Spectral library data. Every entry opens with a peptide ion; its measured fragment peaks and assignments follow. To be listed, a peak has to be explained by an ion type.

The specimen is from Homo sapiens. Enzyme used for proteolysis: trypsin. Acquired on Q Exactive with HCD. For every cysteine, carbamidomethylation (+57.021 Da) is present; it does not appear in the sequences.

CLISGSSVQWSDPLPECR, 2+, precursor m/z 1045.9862
175.119|15% "y1";246.127|40% "a2";274.121|62% "b2"
335.148|8% "y2";387.206|28% "b3";474.237|9% "b4"
561.243|100% "y4";687.317|6% "b7-18";771.381|97% "y6"
786.378|13% "b8-18";886.405|19% "y7";973.443|48% "y8"
1100.512|6% "b10-18";1118.523|7% "b10";1159.519|40% "y9"
1270.534|15% "y10-17";1287.583|46% "y10";1302.559|6% "b12-18"
1386.634|13% "y11";1473.659|15% "y12";1530.702|7% "b14"
1560.684|16% "y13";1617.705|16% "y14";1704.764|40% "y15"
Posterior probability: 0.99

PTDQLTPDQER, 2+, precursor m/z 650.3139
171.112|13% "a2";175.118|12% "y1";199.107|15% "b2"
242.149|11% "int QL";296.124|8% "b3-18";314.133|28% "b3"
432.218|13% "y3";442.191|29% "b4";555.274|27% "b5"
641.306|11% "p-18^2";641.790|11% "p-17^2";644.299|100% "y5"
745.344|66% "y6";858.422|34% "y7";1101.502|39% "y9"
1202.558|14% "y10"
Posterior probability: 0.99

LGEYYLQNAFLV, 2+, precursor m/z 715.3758
118.087|18% "y1";120.081|100% "imm. F";136.076|18% "imm. Y"
143.118|6% "a2";171.113|9% "b2";231.170|53% "y2"
233.165|15% "int FL-28";242.150|7% "int LQ";261.160|12% "int FL"
300.157|10% "b3";333.155|8% "int NAF";350.135|6% "int GEY"
463.217|10% "b4";626.280|10% "b5";739.362|10% "b6"
964.447|6% "b8-17";981.459|9% "b8";1035.482|16% "b9-17"
1052.503|25% "b9";1182.546|9% "b10-17";1199.578|14% "b10"
Posterior probability: 0.99

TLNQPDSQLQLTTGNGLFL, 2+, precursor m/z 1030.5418
120.081|23% "imm. F";215.139|100% "b2";243.108|20% "int NQ"
279.170|63% "y2";285.155|11% "int NGL";318.179|11% "int GLF"
457.239|96% "b4";669.322|48% "b6";721.384|16% "y7"
756.343|13% "b7";822.434|21% "y8";867.394|20% "b8-17"
884.423|16% "b8";997.482|48% "b9";1125.536|41% "b10"
1220.610|21% "b11-18";1221.587|34% "b11-17";1238.615|43% "b11"
1322.640|15% "b12-17"
Posterior probability: 0.99

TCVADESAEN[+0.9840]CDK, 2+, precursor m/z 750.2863
129.102|12% "y1-18";147.113|3% "y1";234.091|15% "a2"
262.085|100% "b2";331.142|3% "int CVA";361.154|35% "b3"
422.171|12% "y3";432.190|11% "b4";537.196|12% "y4"
666.237|9% "y5";699.761|3% "y12^2";737.276|15% "y6"
824.311|28% "y7";953.352|20% "y8";1068.383|45% "y9"
1121.395|3% "y10-18";1139.420|86% "y10";1238.484|61% "y11"
Posterior probability: 0.99